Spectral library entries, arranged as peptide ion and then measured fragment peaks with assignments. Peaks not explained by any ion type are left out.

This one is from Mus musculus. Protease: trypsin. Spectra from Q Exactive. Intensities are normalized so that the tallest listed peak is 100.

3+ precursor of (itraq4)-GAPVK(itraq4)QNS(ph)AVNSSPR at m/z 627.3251
```
    175.1192 100 <y1>
    594.6684 48 <precursor-98(3+)>
    145.1090 47 <intact tag>
    255.1456 45 <y2-17>
    112.0873 45 <R-17 immonium>
    272.1718 30 <y2>
    273.1698 25 <b2>
    492.2979 22 <b7(2+)>
    562.3282 20 <b9-98(2+)>
    101.0713 19 <Q immonium>
    755.9189 19 <b13-98(2+)>
    158.0926 18 <y1-17>
    169.1337 18 <internal PV-28>
    755.4166 18 <y13-98(2+)>
    526.8071 11 <b8-98(2+)>
    913.4512 11 <y9-98>
    174.1351 10 <a1>
    799.4078 9 <y8-98>
    560.2787 9 <y5>
    202.1302 9 <b1>
    197.1284 9 <internal PV>
    730.3839 9 <y7>
    706.8877 8 <y12-98(2+)>
```
Confidence: 99%

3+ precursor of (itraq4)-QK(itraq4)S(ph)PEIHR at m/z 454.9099
```
    307.6971 100 <b3-98(2+)>
    175.1191 92 <y1>
    110.0716 80 <H immonium>
    422.2509 72 <precursor-98(3+)>
    651.3575 51 <y5>
    420.7451 25 <b5-98(2+)>
    425.2621 25 <y3>
    145.1089 19 <intact tag>
    496.7923 13 <y7-98(2+)>
    720.3789 12 <y6-98>
    273.1868 12 <b2(2+)>
    158.0925 12 <y1-17>
    112.0872 12 <R-17 immonium>
    312.1778 11 <y2>
    273.1686 11 <b1>
    295.1515 11 <y2-17>
    840.4827 10 <b5-98>
    614.3873 9 <b3-98>
    554.3014 7 <y4>
    477.2874 7 <b6-98(2+)>
```
Confidence: 99%

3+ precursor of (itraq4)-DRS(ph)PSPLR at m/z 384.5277
```
    243.1332 100 <b3-98(2+)>
    175.1191 74 <y1>
    208.6227 54 <b2(2+)>
    569.3408 54 <y5>
    351.8690 34 <precursor-98(3+)>
    472.2877 21 <y4>
    368.2292 21 <y3-17>
    112.0872 20 <R-17 immonium>
    335.1755 18 <b5-98(2+)>
    183.1493 16 <internal PL-28>
    158.0925 15 <y1-17>
    375.1586 14 <b5-18(2+)>
    157.0974 11 <internal PS-28>
    288.2031 11 <y2>
    260.1369 11 <b1>
    211.1442 10 <internal PL>
    292.1215 10 <b3(2+)>
    167.0816 10 <internal PS-18>
    551.3302 9 <y5-18>
    185.0924 9 <internal PS>
    193.1317 9 <y3(2+)>
```
Confidence: 99%

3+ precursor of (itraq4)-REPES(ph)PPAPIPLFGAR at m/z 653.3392
```
    411.7149 100 <b6-98(2+)>
    660.3829 83 <y6>
    183.1493 49 <internal PI-28>
    725.3702 45 <b5-98>
    870.5194 45 <y8>
    363.1890 39 <b5-98(2+)>
    211.1441 27 <internal PI>
    175.1190 23 <y1>
    495.7603 19 <b8-98(2+)>
    450.2452 17 <y4>
    563.3316 14 <y5>
    460.2404 13 <b7-98(2+)>
    643.3558 11 <y6-17>
    266.1505 11 <internal PPA>
    990.5135 11 <b8-98>
    1038.6075 11 <y10>
    430.2528 11 <b2>
    120.0811 11 <F immonium>
    330.6962 10 <y6(2+)>
    433.2204 10 <y4-17>
    195.1130 8 <internal PP>
    941.5555 7 <y9>
    773.4659 7 <y7>
    656.3483 6 <b4>
    328.6785 6 <b4(2+)>
    145.1075 6 <intact tag>
    169.0974 6 <internal PA>
```
Confidence: 99%